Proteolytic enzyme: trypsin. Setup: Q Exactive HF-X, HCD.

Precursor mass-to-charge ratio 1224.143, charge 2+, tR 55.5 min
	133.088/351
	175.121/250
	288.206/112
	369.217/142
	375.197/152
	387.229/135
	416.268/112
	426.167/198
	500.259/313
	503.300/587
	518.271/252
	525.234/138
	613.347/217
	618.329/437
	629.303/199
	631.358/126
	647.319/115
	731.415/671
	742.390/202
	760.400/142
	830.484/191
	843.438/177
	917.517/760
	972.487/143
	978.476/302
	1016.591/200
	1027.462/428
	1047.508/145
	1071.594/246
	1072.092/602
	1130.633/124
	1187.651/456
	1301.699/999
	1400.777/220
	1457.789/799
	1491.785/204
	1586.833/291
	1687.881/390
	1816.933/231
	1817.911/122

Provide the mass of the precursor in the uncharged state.
Neutral mass = 2 × (m/z − 1.00728) = 2446.271 Da.

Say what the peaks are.
175.121 -> y1 | 288.206 -> y2 | 416.268 -> y3 | 503.300 -> y4 | 618.329 -> y5 | 731.415 -> y6 | 830.484 -> y7 | 917.517 -> y8 | 1016.591 -> y9 | 1130.633 -> y10 | 1187.651 -> y11 | 1301.699 -> y12 | 1400.777 -> y13 | 1457.789 -> y14 | 1586.833 -> y15 | 1687.881 -> y16 | 1816.933 -> y17 | 387.229 -> b4 | 518.271 -> b5 | 631.358 -> b6 | 760.400 -> b7 | 1047.508 -> b10 | 369.217 -> b4-H2O | 500.259 -> b5-H2O | 613.347 -> b6-H2O | 742.390 -> b7-H2O | 843.438 -> b8-H2O | 972.487 -> b9-H2O

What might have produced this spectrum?
LTATMLETEGVNGNVSVLDSQIR (prob. 99%)